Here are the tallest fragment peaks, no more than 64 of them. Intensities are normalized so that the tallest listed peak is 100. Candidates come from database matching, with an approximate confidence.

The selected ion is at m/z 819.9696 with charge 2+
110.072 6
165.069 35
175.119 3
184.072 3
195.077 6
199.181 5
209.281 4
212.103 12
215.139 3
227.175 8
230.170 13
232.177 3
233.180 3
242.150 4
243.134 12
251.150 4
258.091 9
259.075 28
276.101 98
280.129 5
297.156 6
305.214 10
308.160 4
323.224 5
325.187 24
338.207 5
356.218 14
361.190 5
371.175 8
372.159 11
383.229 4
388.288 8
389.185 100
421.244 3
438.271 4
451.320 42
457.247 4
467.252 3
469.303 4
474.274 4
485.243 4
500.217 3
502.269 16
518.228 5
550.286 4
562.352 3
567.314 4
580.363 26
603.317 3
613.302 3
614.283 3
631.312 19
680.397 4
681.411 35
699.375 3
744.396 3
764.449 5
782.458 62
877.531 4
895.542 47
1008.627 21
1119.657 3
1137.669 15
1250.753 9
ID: M(+15.99)QLLEIITTEK(+304.21)
Confidence: 99%
Other contenders: none
Modifications: oxidation on M1 and a TMTpro tag on K11
Elemental formula: C66[13C]7H128N14[15N]2O23S
Explained intensity: 84%
Bonds covered: 9 of 10
Source protein: Trifunctional enzyme subunit alpha, mitochondrial (HADHA, P40939)
Protein positions: 506-516
Order taken from the database: M1-Q2
Marked peaks:
110.072 6 unassigned
165.069 35 unassigned
175.119 3 unassigned
184.072 3 unassigned
195.077 6 unassigned
199.181 5 int LL-CO
209.281 4 unassigned
212.103 12 b2-CH4SO
215.139 3 int IT
227.175 8 int LL
230.170 13 unassigned
232.177 3 unassigned
233.180 3 unassigned
242.150 4 int QL
243.134 12 int LE
251.150 4 unassigned
258.091 9 b2-H2O
259.075 28 b2-NH3
276.101 98 b2
280.129 5 unassigned
297.156 6 unassigned
305.214 10 tag ion
308.160 4 unassigned
323.224 5 unassigned
325.187 24 b3-CH4SO
338.207 5 int LLE-H2O
356.218 14 int LLE
361.190 5 a3
371.175 8 b3-H2O
372.159 11 b3-NH3
383.229 4 unassigned
388.288 8 unassigned
389.185 100 b3
421.244 3 unassigned
438.271 4 b4-CH4SO
451.320 42 y1
457.247 4 unassigned
467.252 3 unassigned
469.303 4 int LLEI
474.274 4 a4
485.243 4 b4-NH3
500.217 3 unassigned
502.269 16 b4
518.228 5 unassigned
550.286 4 unassigned
562.352 3 y2-H2O
567.314 4 b5-CH4SO
580.363 26 y2
603.317 3 a5
613.302 3 b5-H2O
614.283 3 b5-NH3
631.312 19 b5
680.397 4 b6-CH4SO
681.411 35 y3
699.375 3 unassigned
744.396 3 b6
764.449 5 y4-H2O
782.458 62 y4
877.531 4 y5-H2O
895.542 47 y5
1008.627 21 y6
1119.657 3 y7-H2O
1137.669 15 y7
1250.753 9 y8

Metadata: The sample was sourced from Homo sapiens. Digestion protease: trypsin. The instrument used was Q Exactive HF-X. Multiply charged fragments may be listed at their singly charged m/z, since the data were charge-deconvoluted.